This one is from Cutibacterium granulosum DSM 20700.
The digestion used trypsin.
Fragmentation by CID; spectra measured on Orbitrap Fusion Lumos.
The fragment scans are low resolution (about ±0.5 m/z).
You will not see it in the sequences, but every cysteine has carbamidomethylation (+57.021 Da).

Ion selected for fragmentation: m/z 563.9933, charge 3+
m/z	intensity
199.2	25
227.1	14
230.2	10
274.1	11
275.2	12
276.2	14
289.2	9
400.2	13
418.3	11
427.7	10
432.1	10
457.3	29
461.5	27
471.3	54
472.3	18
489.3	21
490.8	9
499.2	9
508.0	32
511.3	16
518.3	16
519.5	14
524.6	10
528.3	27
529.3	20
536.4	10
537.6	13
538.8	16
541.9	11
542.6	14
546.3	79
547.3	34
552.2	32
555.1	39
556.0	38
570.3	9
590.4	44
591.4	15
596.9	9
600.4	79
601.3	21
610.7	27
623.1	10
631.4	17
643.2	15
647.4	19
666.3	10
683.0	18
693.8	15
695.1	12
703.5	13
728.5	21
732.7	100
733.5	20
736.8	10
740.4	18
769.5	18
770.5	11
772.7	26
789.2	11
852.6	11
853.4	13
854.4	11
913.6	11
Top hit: ILVGDRDITHVPVQK [0.99]
PTMs: none | Formula: C75H128N22O22 | Monoisotopic mass: 1688.9574 Da | Error: +0.4 ppm | Matched intensity: 28% | Precursor neutral mass: 1688.958 Da | Stretches of unproven order: G4-D5, R6-D7, I8-H10, P12-V13
Matched peaks:
- a2, 199.2
- b2, 227.1
- y2, 275.2
- y8++, 461.5
- y4, 471.3
- y4 isotope, 472.3
- y5, 570.3
- y10++, 596.9
- b11++, 610.7
- y12++, 683.0
- y13++, 732.7
- b7, 769.5
- b7 isotope, 770.5
- b14++, 772.7
- y14++, 789.2